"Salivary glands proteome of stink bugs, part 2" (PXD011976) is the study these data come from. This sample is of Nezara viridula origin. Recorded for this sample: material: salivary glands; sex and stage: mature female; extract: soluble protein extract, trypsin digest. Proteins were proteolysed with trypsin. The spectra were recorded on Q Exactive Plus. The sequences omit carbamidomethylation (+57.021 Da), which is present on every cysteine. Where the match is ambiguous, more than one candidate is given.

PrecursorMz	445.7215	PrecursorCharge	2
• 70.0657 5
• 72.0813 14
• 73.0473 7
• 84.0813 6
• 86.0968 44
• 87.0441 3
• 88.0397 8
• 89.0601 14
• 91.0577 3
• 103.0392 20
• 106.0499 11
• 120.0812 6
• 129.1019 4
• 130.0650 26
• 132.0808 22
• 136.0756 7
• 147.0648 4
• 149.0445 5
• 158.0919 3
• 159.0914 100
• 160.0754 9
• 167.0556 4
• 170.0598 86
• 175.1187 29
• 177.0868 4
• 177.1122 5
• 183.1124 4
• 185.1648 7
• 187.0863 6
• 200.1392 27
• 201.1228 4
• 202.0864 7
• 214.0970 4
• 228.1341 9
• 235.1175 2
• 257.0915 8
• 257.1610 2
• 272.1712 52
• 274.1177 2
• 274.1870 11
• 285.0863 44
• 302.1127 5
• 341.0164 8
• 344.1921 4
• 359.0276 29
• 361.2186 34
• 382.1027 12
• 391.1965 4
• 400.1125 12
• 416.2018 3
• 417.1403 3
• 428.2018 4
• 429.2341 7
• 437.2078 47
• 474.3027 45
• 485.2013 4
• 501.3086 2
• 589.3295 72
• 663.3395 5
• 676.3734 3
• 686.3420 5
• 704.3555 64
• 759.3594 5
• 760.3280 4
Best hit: WDDLSVR (prob. 99%)
Modifications: none; Molecular formula: C39H59N11O13; Calculated mass: 889.4294 Da; Precursor error: -1.0 ppm; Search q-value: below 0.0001; Protein: Uncharacterized protein (NEZAVI_LOCUS6972, A0A9P0H7W1); Location: 27-33
Peak identities: V immonium (72.08), L/I immonium (86.10), D immonium (88.04), y1-NH3 (158.09), W immonium (159.09), y1 (175.12), int. LS-H2O (183.11), int. LS (201.12), y2-NH3 (257.16), a2 (274.12), y2 (274.19), b2 (302.11), y3-NH3 (344.19), y3 (361.22), b3 (417.14), precursor-NH3 2+ (437.21), y4 (474.30), y5 (589.33), y6-H2O (686.34), y6 (704.36)